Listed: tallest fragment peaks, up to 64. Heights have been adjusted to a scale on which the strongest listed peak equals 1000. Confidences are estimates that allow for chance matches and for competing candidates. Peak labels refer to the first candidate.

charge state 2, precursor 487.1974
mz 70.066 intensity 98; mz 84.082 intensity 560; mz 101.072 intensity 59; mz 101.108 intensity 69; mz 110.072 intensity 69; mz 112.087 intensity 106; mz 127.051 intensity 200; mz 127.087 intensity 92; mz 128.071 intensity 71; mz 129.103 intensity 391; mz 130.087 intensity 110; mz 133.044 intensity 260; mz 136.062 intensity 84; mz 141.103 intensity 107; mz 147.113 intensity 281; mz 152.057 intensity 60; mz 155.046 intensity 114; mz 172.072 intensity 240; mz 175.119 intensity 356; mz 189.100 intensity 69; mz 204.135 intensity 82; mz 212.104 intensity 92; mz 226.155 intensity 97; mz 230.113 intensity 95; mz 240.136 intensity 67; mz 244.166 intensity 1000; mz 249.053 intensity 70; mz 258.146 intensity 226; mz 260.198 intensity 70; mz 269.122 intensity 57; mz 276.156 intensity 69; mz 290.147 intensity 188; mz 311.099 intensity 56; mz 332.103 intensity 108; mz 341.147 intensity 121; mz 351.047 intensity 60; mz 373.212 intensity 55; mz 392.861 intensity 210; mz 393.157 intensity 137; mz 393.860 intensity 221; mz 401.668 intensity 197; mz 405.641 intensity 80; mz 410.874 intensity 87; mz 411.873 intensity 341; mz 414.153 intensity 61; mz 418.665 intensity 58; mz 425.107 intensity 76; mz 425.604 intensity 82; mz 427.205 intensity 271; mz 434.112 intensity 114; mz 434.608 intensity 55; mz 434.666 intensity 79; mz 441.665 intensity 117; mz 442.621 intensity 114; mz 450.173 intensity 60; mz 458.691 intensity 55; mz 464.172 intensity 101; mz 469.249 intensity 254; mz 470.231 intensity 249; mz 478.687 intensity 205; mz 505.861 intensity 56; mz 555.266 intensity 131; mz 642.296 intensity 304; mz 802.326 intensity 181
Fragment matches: 175.119 (y1 +R) | 290.147 (y2 +D) | 427.205 (y3 +H) | 555.266 (y4 +Q) | 642.296 (y5 +S) | 802.326 (y6 +C[Carbamidomethyl]) | 401.668 (y6++) | 458.691 (y7++ +N) | 172.072 (b2 +GN) | 332.103 (b3 +C[Carbamidomethyl]) | 393.157 (y6-NH3++) | 450.173 (y7-NH3++) | 155.046 (b2-NH3) | 478.687 (parent-NH3++) | 101.072 (immonium Q) | 110.072 (immonium H) | 112.087 (immonium R-NH3) | 133.044 (immonium C(cam))
Match: GNC[Carbamidomethyl]SQHDR - 99%
Modifications: carbamidomethylation on C3 | Chemical formula: C35H56N16O15S | Intensity explained: 31% | Organism: Homo sapiens

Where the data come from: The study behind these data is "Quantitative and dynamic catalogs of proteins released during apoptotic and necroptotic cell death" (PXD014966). The sample originates from Homo sapiens. The sample: time: 7 h; method: label-free. The enzyme used for digestion was trypsin. MS2 fragmentation method: HCD.